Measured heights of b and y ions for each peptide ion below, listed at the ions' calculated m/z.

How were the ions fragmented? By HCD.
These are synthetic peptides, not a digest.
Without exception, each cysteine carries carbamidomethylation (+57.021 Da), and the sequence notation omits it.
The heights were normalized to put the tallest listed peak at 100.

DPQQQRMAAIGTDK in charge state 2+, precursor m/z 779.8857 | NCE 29
147.113 / 3 (y1); 262.140 / 2 (y2); 363.187 / 1 (y3); 420.209 / 8 (y4); 513.743 / 2 (b9(2+)); 533.293 / 3 (y5); 649.320 / 2 (b12(2+)); 673.846 / 3 (y12(2+))
722.372 / 100 (y13(2+)); 955.441 / 2 (b8); 1026.479 / 2 (b9); 1139.563 / 5 (b10); 1297.632 / 3 (b12); 1412.659 / 2 (b13)

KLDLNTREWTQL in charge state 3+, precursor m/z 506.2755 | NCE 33
132.102 / 100 (y1); 242.186 / 14 (b2); 260.160 / 5 (y2); 357.213 / 20 (b3); 421.248 / 9 (b7(2+)); 470.297 / 8 (b4); 485.769 / 30 (b8(2+)); 547.287 / 11 (y4)
578.809 / 46 (b9(2+)); 584.340 / 3 (b5); 629.333 / 57 (b10(2+)); 676.330 / 3 (y5); 693.362 / 26 (b11(2+)); 841.489 / 3 (b7); 970.532 / 5 (b8)

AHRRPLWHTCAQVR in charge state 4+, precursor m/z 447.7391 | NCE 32
175.119 / 38 (y1); 209.103 / 11 (b2); 261.156 / 16 (b4(2+)); 274.187 / 18 (y2); 317.160 / 9 (y5(2+)); 352.198 / 17 (b8(3+)); 365.204 / 5 (b3); 366.225 / 6 (b6(2+))
367.684 / 9 (y6(2+)); 385.881 / 17 (b9(3+)); 402.246 / 36 (y3); 436.214 / 3 (y7(2+)); 439.224 / 39 (b10(3+)); 459.264 / 15 (b7(2+)); 462.904 / 6 (b11(3+)); 473.283 / 100 (y4)
527.794 / 93 (b8(2+)); 578.318 / 10 (b9(2+)); 633.314 / 82 (y5); 634.322 / 26 (y10(2+)); 658.333 / 3 (b10(2+)); 693.852 / 5 (b11(2+)); 734.361 / 31 (y6); 757.881 / 4 (b12(2+))
871.420 / 3 (y7); 917.522 / 3 (b7)

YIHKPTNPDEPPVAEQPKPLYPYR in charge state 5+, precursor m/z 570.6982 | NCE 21
218.121 / 15 (y3(2+)); 338.182 / 2 (y2); 399.196 / 3 (b10(3+)); 404.721 / 2 (y6(2+)); 414.214 / 2 (b3); 431.547 / 7 (b11(3+)); 435.235 / 45 (y3); 454.579 / 5 (y11(3+))
463.898 / 8 (b12(3+)); 487.601 / 3 (y12(3+)); 517.295 / 18 (y8(2+)); 519.952 / 8 (y13(3+)); 533.769 / 12 (b9(2+)); 552.303 / 13 (y14(3+)); 581.324 / 7 (y9(2+)); 598.298 / 100 (y4)
645.846 / 23 (y10(2+)); 646.817 / 83 (b11(2+)); 681.364 / 100 (y11(2+)); 695.344 / 3 (b12(2+)); 730.898 / 30 (y12(2+)); 744.878 / 25 (b13(2+)); 751.395 / 27 (b20(3+)); 779.425 / 23 (y13(2+))
805.750 / 3 (b21(3+)); 808.435 / 8 (y6); 827.951 / 2 (y14(2+)); 844.918 / 3 (b15(2+)); 908.947 / 5 (b16(2+)); 1195.574 / 3 (b10)

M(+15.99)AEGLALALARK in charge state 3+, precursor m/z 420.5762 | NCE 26
147.113 / 22 (y1); 219.080 / 14 (b2); 244.171 / 16 (y4(2+)); 279.690 / 21 (y5(2+)); 336.232 / 19 (y6(2+)); 371.750 / 27 (y7(2+)); 374.251 / 36 (y3); 428.292 / 5 (y8(2+))
456.803 / 29 (y9(2+)); 487.335 / 72 (y4); 518.228 / 5 (b5); 521.324 / 28 (y10(2+)); 556.843 / 24 (y11(2+)); 558.372 / 100 (y5); 589.265 / 24 (b6); 671.456 / 24 (y6)
742.493 / 16 (y7)

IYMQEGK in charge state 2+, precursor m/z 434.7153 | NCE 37
147.113 / 26 (y1); 204.134 / 74 (y2); 277.155 / 16 (b2); 333.177 / 73 (y3); 408.195 / 2 (b3); 461.235 / 36 (y4); 592.276 / 100 (y5); 755.339 / 60 (y6)

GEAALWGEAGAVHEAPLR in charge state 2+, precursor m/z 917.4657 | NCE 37
175.119 / 12 (y1); 187.071 / 21 (b2); 258.108 / 62 (b3); 329.146 / 36 (b4); 385.256 / 17 (y3); 442.230 / 10 (b5); 456.293 / 33 (y4); 475.264 / 1 (y9(2+))
510.783 / 3 (y10(2+)); 585.336 / 13 (y5); 603.815 / 6 (y12(2+)); 628.309 / 7 (b6); 685.330 / 3 (b7); 696.855 / 7 (y13(2+)); 722.394 / 26 (y6); 753.397 / 3 (y14(2+))
821.463 / 12 (y7); 892.500 / 6 (y8); 949.521 / 35 (y9); 1020.559 / 39 (y10); 1149.601 / 20 (y11); 1206.623 / 100 (y12); 1392.702 / 58 (y13); 1505.786 / 10 (y14)